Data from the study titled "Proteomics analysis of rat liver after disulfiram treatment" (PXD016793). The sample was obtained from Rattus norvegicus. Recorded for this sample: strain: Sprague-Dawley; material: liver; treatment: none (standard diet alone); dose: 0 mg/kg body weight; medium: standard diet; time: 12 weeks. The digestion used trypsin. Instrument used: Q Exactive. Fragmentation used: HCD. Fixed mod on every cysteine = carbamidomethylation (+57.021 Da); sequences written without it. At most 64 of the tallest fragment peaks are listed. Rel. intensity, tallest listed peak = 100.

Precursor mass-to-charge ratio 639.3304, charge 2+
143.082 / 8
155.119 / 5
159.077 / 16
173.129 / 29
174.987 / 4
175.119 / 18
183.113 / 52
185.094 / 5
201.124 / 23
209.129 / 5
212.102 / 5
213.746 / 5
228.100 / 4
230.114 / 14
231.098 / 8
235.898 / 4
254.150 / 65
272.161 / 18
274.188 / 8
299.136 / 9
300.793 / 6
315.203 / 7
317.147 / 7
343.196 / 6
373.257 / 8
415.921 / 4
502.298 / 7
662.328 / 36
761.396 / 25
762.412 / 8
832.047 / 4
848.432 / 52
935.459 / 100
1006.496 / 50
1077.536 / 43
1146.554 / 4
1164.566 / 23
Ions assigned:
143.082  int AA
159.077  int SA
173.129  a2
175.119  y1
183.113  b2-H2O
201.124  b2
212.102  int SAA-H2O
230.114  int SAA
254.150  b3-H2O
272.161  b3
274.188  y2
315.203  a4
317.147  int SAAS
343.196  b4
373.257  y3
502.298  y4
662.328  y5
761.396  y6
848.432  y7
935.459  y8
1006.496  y9
1077.536  y10
1146.554  y11-H2O
1164.566  y11
Best match: LSAASSVCEVVR (very high)
PTMs: only the fixed ones
Formula: C52H92N16O19S
Theoretical neutral mass: 1276.6445 Da
Error: +1.3 ppm
Bonds covered: 11 of 11
Precursor neutral mass: 1276.646 Da
Order not shown by the fragments: none